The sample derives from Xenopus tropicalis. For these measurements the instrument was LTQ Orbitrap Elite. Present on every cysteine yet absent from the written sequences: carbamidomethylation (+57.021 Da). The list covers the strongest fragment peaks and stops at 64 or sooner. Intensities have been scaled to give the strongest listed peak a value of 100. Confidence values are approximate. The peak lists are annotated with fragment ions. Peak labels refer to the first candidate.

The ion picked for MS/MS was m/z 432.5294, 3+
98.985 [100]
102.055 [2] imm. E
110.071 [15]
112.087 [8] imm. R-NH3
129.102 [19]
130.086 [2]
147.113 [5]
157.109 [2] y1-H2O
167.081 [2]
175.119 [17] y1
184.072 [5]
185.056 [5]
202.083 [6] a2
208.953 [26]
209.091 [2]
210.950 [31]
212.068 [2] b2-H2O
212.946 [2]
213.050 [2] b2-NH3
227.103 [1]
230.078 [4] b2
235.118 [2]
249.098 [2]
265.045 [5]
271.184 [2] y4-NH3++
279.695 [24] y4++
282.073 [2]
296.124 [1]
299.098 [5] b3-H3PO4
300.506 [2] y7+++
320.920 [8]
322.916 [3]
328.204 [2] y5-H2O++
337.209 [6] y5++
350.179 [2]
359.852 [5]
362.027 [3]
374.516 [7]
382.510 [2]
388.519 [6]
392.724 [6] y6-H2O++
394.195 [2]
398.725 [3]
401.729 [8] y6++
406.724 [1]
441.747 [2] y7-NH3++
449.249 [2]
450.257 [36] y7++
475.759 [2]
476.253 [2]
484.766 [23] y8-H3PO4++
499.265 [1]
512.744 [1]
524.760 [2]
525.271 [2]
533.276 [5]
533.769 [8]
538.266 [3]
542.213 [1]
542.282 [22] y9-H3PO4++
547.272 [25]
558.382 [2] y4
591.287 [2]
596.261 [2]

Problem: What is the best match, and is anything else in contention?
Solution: NDS[+79.9663]PEDVKRR
ID confidence: 0.99
Not ruled out: none